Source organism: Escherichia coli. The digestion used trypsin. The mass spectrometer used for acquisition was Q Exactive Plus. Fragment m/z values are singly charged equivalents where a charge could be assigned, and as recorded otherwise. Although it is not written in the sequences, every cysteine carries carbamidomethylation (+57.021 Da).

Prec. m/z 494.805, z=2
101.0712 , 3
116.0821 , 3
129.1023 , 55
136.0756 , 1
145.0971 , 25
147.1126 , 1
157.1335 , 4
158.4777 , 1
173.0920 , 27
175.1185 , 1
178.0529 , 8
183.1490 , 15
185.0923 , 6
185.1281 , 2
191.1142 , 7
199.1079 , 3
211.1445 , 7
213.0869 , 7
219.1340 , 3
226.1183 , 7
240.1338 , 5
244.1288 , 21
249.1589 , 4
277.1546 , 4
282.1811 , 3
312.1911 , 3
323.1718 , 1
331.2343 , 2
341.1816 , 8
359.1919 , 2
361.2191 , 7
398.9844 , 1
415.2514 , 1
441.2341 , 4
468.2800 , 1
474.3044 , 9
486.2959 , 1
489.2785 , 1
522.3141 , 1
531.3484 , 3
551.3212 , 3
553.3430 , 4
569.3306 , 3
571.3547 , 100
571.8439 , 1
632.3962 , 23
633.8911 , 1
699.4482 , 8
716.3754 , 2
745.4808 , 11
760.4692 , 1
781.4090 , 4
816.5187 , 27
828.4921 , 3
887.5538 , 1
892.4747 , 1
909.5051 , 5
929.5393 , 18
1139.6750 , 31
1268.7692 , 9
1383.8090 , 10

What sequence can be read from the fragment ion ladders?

For the precursor at m/z 494.805 in charge state 2+, the neutral mass is 987.595 Da.

Beginning at water plus a proton (19.018), read the y ions from the C-terminus:
y1 147.1126: +128.0948 = K
y3 331.2343: +184.1217 = a gap, perhaps A + L/I
y5 531.3484: +200.1141 = a gap, perhaps L/I + S, or T + V
y6 632.3962: +101.0478 = T
y7 745.4808: +113.0846 = L/I
y8 816.5187: +71.0379 = A
y9 887.5538: +71.0351 = A
The last y ion falls 101.05 short of MH+, which corresponds to T

b-ion ladder, read starting at the N-terminus, from a single proton (1.007):
b2 173.0920: +172.0847 = a gap, perhaps A + T
b3 244.1288: +71.0368 = A

Combined: TAALT(200.1141 Da)(184.1217 Da)K. These steps give only the mass of each gap. Mass does not tell L from I, so L stands for either.

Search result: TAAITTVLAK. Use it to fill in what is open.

The gap of 200.1141 is TV, calculated 200.116.
The gap of 184.1217 is LA, calculated 184.121.
The peptide's calculated mass is 987.596 Da.

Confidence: 99%
Peak labels: 147.1126 is y1, 331.2343 is y3, 531.3484 is y5, 632.3962 is y6, 745.4808 is y7, 816.5187 is y8, 887.5538 is y9, 173.0920 is b2, 244.1288 is b3, 129.1023 is y1-H2O, 226.1183 is b3-H2O, 145.0971 is a2, 486.2959 is prec-NH3(2+), 415.2514 is int. ITTV